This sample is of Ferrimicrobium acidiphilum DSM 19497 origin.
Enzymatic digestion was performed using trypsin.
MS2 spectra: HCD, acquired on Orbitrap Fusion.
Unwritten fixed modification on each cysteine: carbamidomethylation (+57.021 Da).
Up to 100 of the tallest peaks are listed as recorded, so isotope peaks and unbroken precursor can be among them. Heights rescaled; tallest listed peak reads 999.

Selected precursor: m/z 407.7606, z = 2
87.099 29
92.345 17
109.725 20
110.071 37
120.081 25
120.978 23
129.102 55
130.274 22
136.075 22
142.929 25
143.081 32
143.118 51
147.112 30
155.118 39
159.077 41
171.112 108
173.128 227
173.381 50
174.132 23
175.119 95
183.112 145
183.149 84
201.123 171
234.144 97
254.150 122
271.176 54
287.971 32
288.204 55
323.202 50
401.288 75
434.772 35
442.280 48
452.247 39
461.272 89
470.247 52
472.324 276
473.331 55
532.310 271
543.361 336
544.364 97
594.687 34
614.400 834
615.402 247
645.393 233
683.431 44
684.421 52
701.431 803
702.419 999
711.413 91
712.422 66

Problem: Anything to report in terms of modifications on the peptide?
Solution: No, there is none to report.

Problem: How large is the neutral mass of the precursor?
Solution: First m/z − 1.00728, then × 2: 813.507 Da.

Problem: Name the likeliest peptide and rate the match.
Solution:
1) LSAAAIIR - 0.99

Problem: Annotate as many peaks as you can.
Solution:
614.400	y6+
701.431	y7+
543.361	y5+
472.324	y4+
615.402	y6+ iso1
173.128	a2+
201.123	b2+
183.112	b2-H2O+
254.150	b3-H2O+
544.364	y5+ iso1
175.119	y1+
401.288	y3+
473.331	y4+ iso1
288.204	y2+
271.176	y2-NH3+
159.077	internal-SA
143.081	internal-AA
174.132	a2+ iso1